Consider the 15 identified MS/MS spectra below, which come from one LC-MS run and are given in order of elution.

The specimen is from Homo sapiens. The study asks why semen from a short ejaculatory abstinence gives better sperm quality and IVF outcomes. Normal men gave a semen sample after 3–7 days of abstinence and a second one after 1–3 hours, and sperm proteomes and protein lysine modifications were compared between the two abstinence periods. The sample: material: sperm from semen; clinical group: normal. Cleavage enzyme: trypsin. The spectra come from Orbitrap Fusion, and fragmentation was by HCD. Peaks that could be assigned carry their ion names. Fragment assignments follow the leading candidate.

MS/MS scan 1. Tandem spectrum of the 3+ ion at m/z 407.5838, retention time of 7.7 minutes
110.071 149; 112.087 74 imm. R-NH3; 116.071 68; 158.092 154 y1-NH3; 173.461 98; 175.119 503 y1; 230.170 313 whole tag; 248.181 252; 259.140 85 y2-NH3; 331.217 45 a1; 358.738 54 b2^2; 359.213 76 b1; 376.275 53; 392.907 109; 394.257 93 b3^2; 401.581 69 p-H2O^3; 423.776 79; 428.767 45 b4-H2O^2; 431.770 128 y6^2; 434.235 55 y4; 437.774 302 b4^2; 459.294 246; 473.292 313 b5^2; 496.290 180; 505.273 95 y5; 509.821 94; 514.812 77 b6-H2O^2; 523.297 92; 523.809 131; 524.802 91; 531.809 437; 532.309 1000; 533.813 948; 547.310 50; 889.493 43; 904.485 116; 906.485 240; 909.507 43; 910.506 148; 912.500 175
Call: [TMT6plex]-EK[TMT6plex]ASATR
How sure: 0.99
Backbone bonds with an ion: 6 of 6 | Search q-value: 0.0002 | Protein match: Damage-control phosphatase ARMT1 (ARMT1, Q9H993)

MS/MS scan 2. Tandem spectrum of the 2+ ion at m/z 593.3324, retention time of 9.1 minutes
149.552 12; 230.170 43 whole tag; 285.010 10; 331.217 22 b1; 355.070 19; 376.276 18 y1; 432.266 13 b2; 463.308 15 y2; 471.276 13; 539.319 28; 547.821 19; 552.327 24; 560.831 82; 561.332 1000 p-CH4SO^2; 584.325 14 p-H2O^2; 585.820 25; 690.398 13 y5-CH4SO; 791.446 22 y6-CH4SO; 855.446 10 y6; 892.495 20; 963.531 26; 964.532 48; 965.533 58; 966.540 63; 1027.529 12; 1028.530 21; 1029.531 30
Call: [TMT6plex]-TTSGM[Oxidation]SK[TMT6plex]
How sure: 0.90
Backbone bonds with an ion: 4 of 6 | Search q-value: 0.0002 | Protein match: Calcium-binding tyrosine phosphorylation-regulated protein (CABYR, O75952)

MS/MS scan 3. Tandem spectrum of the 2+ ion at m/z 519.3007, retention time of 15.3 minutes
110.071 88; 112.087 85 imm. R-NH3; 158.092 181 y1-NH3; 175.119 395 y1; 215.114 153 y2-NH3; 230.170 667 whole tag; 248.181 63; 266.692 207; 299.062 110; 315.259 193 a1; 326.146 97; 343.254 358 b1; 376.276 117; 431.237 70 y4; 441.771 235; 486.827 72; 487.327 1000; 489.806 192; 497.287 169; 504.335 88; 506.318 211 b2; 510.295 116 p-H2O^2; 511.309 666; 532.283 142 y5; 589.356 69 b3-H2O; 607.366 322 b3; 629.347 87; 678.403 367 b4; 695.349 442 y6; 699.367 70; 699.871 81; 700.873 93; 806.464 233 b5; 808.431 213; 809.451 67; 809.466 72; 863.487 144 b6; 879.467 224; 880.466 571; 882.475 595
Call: [TMT6plex]-LYTAQGR
How sure: 0.99
Backbone bonds with an ion: 6 of 6 | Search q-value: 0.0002 | Protein match: Nuclear pore membrane glycoprotein 210-like (NUP210L, Q5VU65)

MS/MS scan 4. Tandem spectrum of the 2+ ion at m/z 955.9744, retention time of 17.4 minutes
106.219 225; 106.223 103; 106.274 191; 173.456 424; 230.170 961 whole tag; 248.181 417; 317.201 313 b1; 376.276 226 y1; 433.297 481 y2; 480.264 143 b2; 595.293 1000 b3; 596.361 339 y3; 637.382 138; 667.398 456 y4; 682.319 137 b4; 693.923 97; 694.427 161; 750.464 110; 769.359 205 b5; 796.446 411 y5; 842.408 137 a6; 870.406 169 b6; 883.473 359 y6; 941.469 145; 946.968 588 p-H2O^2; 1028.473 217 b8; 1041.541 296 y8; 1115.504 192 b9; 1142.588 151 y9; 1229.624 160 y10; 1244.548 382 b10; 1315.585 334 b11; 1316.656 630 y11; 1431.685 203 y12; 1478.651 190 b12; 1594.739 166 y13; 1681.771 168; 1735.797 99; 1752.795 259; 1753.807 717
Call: [TMT6plex]-SYDSSTSASEAYGK[TMT6plex]
How sure: 0.99
Backbone bonds with an ion: 12 of 13 | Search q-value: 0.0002 | Protein match: Coiled-coil domain-containing protein 136 (CCDC136, Q96JN2)

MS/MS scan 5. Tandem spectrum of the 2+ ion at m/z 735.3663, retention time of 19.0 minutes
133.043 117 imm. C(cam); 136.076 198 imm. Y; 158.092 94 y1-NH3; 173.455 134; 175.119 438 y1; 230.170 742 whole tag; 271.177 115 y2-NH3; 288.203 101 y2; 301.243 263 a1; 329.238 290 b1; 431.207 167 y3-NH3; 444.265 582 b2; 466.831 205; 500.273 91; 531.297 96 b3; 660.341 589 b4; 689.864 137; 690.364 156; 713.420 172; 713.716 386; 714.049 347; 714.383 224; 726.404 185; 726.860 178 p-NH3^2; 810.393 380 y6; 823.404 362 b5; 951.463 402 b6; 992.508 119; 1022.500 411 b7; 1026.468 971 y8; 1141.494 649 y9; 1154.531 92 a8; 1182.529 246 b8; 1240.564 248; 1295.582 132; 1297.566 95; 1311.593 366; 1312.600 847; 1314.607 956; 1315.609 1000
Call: [TMT6plex]-VDSEYQAC[Carbamidomethyl]LR
How sure: 0.99
Backbone bonds with an ion: 9 of 9 | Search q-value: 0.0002 | Protein match: Probable E3 ubiquitin-protein ligase MARCHF10 (MARCHF10, Q8NA82)

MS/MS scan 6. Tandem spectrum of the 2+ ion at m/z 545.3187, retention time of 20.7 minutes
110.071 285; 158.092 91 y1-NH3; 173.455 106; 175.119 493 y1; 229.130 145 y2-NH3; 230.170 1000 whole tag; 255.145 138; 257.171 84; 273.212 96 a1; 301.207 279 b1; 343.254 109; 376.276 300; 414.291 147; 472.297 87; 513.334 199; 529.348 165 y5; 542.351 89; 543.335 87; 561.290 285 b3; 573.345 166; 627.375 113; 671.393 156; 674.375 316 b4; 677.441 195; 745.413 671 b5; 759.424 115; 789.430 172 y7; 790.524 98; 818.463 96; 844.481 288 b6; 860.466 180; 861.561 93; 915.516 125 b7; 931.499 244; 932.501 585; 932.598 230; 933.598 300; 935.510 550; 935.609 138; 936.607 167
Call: [TMT6plex]-AMELAVAR
How sure: 0.99
Backbone bonds with an ion: 6 of 7 | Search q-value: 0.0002 | Protein match: Coiled-coil domain-containing protein 40 (CCDC40, Q4G0X9)

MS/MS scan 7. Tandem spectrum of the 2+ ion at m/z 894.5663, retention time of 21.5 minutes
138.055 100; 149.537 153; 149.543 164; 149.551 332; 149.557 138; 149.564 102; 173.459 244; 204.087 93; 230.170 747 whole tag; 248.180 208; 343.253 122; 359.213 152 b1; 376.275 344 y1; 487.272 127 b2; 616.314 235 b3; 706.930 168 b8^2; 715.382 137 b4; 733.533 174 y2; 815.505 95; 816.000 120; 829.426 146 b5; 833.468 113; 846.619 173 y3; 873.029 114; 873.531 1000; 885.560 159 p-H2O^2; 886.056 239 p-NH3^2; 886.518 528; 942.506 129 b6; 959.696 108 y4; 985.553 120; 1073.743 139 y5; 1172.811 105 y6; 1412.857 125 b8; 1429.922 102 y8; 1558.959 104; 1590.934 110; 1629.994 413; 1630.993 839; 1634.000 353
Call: [TMT6plex]-EQEVNILK[TMT6plex]K[TMT6plex]
How sure: 0.99
Backbone bonds with an ion: 8 of 8 | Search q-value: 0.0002 | Protein match: Myosin-9 (MYH9, P35579)

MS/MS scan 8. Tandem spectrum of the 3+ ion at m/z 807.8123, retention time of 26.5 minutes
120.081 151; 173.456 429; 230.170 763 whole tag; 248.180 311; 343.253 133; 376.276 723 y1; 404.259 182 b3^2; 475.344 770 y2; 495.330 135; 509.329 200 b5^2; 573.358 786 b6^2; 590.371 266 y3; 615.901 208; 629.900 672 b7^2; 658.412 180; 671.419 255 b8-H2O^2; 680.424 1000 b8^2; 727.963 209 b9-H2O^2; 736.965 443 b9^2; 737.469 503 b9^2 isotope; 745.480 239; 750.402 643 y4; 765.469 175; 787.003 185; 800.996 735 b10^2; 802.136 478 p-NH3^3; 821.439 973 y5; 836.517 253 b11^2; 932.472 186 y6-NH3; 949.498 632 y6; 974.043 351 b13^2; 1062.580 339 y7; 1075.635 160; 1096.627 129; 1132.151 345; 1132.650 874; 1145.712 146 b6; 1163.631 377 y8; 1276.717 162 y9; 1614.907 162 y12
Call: [TMT6plex]-YGK[TMT6plex]PLQLTLQAC[Carbamidomethyl]DVK[TMT6plex]
How sure: 0.99
Backbone bonds with an ion: 11 of 14 | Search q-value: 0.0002 | Protein match: Zinc finger ZZ-type and EF-hand domain-containing protein 1 (ZZEF1, O43149)

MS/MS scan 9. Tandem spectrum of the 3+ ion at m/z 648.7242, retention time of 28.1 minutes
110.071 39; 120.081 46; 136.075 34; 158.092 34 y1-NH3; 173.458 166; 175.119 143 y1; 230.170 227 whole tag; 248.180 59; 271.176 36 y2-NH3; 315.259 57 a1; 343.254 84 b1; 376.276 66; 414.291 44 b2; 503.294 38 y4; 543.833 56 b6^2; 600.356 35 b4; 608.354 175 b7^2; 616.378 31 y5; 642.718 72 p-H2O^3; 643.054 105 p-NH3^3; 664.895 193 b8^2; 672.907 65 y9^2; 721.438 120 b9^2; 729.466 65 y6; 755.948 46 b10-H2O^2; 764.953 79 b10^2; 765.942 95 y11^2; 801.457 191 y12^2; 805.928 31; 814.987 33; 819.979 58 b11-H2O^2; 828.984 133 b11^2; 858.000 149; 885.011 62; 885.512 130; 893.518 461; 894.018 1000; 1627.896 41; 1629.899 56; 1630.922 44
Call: [TMT6plex]-LAGEK[TMT6plex]EELLSQIR
How sure: 0.99
Backbone bonds with an ion: 10 of 12 | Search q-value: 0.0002 | Protein match: Leucine-rich repeat flightless-interacting protein 2 (LRRFIP2, Q9Y608)

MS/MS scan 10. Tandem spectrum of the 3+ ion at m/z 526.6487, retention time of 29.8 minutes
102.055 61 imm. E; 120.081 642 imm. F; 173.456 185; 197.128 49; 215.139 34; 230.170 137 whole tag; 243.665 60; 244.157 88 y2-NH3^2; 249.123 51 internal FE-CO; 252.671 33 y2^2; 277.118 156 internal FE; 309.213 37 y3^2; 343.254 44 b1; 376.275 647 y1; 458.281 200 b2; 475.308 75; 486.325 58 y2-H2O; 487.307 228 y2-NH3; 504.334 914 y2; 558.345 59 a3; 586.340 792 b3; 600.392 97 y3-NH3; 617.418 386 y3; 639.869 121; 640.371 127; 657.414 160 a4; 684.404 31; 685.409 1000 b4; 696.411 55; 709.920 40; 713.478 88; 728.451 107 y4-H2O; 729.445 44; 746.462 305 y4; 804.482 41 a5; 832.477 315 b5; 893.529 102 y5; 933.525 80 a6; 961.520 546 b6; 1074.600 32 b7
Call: [TMT6plex]-IDQVFEIQK[TMT6plex]
How sure: 0.99
Backbone bonds with an ion: 8 of 8 | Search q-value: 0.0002 | Protein match: Hydrocephalus-inducing protein homolog (HYDIN, Q4G0P3)

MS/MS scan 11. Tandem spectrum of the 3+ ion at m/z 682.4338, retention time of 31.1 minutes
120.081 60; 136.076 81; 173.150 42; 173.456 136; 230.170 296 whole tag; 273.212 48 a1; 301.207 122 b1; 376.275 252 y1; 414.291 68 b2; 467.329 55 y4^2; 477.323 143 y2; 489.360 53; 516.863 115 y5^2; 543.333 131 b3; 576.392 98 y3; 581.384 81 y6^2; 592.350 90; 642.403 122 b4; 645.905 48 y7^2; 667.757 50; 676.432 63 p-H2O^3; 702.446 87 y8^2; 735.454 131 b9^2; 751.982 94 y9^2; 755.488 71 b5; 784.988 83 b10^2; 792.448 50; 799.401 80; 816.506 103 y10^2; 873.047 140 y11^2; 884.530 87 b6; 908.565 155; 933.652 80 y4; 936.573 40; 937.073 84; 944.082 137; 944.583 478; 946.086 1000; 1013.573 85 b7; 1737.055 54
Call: [TMT6plex]-ALEVLEEVK[TMT6plex]VTK[TMT6plex]
How sure: 0.99
Backbone bonds with an ion: 11 of 11 | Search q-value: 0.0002 | Protein match: T-complex protein 1 subunit zeta-2 (CCT6B, Q92526)

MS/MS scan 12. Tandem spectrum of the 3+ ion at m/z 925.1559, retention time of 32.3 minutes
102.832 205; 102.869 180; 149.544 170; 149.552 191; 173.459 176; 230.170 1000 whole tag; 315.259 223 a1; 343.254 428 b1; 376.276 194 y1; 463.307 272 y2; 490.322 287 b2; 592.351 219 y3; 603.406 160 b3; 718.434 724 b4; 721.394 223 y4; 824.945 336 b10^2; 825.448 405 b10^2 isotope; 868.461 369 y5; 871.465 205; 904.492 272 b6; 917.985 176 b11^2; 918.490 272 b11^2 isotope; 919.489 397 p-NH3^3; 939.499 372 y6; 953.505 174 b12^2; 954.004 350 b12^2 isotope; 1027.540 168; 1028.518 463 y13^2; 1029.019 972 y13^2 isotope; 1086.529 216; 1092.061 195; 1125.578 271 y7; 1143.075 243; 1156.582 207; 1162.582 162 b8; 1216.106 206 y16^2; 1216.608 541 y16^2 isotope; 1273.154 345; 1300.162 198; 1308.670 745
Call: [TMT6plex]-LFLDGEEEK[TMT6plex]EWAFEESK[TMT6plex]
How sure: 0.99
Backbone bonds with an ion: 13 of 16 | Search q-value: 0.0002 | Protein match: L-aminoadipate-semialdehyde dehydrogenase-phosphopantetheinyl transferase (AASDHPPT, Q9NRN7)

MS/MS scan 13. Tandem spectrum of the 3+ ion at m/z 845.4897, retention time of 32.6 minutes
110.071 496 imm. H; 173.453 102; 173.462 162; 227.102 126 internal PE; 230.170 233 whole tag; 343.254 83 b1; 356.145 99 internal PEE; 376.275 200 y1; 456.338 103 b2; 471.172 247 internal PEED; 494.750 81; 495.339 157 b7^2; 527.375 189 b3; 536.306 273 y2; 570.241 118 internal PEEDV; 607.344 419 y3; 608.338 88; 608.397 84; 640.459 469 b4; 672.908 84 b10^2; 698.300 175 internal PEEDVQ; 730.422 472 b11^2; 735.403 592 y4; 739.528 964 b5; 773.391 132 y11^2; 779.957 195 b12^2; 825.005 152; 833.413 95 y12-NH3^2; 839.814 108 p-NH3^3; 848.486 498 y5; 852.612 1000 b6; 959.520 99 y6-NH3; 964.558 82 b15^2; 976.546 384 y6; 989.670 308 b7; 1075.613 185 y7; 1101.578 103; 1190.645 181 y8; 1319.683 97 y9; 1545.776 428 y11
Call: [TMT6plex]-LLALVIHPEEDVQIQAC[Carbamidomethyl]K[TMT6plex]
How sure: 0.99
Backbone bonds with an ion: 16 of 17 | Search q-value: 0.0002 | Protein match: Armadillo repeat-containing protein 12 (ARMC12, Q5T9G4)

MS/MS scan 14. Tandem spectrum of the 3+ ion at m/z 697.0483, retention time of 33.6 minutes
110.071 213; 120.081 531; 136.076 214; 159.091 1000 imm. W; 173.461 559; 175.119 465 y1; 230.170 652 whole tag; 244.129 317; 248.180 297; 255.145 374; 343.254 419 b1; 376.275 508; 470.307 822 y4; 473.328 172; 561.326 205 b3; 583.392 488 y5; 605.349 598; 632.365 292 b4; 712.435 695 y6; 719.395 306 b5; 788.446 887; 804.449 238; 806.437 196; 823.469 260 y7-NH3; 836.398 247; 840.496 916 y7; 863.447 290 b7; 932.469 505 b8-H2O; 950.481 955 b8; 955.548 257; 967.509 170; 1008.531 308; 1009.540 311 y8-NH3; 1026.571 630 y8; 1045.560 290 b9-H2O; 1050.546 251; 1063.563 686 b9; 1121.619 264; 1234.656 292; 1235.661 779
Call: [TMT6plex]-LSMASSGSLWQEIPVVR
How sure: 0.99
Backbone bonds with an ion: 12 of 16 | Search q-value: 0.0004 | Protein match: Rho guanine nucleotide exchange factor 5 (ARHGEF5, Q12774)

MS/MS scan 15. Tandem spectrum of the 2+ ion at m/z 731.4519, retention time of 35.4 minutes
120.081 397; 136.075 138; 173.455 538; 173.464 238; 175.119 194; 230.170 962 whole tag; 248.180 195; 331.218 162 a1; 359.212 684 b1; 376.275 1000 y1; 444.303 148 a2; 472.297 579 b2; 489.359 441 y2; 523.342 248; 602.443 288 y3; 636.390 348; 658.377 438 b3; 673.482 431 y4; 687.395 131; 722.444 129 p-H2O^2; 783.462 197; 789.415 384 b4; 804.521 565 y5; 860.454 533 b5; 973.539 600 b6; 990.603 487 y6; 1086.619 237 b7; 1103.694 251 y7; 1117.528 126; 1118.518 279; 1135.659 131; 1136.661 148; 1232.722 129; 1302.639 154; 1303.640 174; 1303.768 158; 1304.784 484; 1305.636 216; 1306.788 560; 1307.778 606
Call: [TMT6plex]-ELWMALIK[TMT6plex]
How sure: 0.99
Backbone bonds with an ion: 7 of 7 | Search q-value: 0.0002 | Protein match: Adenylate kinase 9 (AK9, Q5TCS8)